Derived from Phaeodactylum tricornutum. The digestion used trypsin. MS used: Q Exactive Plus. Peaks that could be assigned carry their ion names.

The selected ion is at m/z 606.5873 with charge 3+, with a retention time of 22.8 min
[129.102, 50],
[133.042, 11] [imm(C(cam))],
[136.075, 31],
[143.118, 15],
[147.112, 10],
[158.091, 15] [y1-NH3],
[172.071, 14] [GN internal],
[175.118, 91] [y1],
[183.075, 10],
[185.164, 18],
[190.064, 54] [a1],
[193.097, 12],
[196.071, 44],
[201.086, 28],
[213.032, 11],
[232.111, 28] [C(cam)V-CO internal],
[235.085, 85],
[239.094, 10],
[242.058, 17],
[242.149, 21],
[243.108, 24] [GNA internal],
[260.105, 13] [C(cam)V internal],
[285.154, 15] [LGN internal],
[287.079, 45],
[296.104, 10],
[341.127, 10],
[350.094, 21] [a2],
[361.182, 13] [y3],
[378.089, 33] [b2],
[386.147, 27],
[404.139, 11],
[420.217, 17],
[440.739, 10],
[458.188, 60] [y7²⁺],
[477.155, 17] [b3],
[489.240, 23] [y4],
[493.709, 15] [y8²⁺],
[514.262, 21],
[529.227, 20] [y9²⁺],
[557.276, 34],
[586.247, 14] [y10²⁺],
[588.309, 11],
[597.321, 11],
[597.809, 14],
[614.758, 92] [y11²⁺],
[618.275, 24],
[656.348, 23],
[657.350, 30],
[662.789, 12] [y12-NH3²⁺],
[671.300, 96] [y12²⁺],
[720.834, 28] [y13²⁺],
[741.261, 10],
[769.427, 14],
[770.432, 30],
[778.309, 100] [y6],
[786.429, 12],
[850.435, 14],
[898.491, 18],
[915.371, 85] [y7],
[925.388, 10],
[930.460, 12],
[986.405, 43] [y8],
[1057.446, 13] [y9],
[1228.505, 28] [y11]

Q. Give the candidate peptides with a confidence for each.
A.
1. (cam)-C(cam)C(cam)VLGNAAHC(cam)EQADR: 90%

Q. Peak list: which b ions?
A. b2 and b3.